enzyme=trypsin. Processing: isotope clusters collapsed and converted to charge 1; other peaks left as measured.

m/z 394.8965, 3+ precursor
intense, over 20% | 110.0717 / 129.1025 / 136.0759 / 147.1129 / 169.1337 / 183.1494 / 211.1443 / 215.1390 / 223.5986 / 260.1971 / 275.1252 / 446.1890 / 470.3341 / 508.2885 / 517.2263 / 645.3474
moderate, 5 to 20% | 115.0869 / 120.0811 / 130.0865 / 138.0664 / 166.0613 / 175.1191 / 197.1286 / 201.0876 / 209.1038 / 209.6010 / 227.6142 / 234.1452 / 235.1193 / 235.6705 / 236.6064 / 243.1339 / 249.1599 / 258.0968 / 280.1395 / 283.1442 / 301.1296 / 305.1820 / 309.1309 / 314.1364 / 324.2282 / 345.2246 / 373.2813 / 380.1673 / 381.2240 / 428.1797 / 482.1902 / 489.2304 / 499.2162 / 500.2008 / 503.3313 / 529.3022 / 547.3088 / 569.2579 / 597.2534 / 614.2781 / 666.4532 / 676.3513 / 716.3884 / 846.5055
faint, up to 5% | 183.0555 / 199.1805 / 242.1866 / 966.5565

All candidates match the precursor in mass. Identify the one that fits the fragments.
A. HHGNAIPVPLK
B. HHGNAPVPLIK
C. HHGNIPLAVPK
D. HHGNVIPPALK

B, HHGNAPVPLIK. The matched b and y ions number 8 for A, 12 for B, 6 for C and 6 for D.

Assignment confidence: very strong, 99%
Fragment ions: immonium H = 110.07, b5 = 517.23, internal PL = 211.14, y4 = 470.33, y1-H2O = 129.10, y2 = 260.20, b2 = 275.13, y1 = 147.11, internal PL-CO = 183.15, b4^2 = 223.60, b4 = 446.19, internal PV-CO = 169.13, y1-NH3 = 130.09, internal PLI = 324.23, b5-NH3 = 500.20, internal PV = 197.13, a5 = 489.23, y6 = 666.45, y4^2 = 235.67, b6-NH3 = 597.25, b6 = 614.28, b3-H2O = 314.14, y3 = 373.28, b5-H2O = 499.22, internal HGNA = 380.17, b2^2 = 138.07, internal HGN = 309.13, b4-H2O = 428.18, y2-H2O = 242.19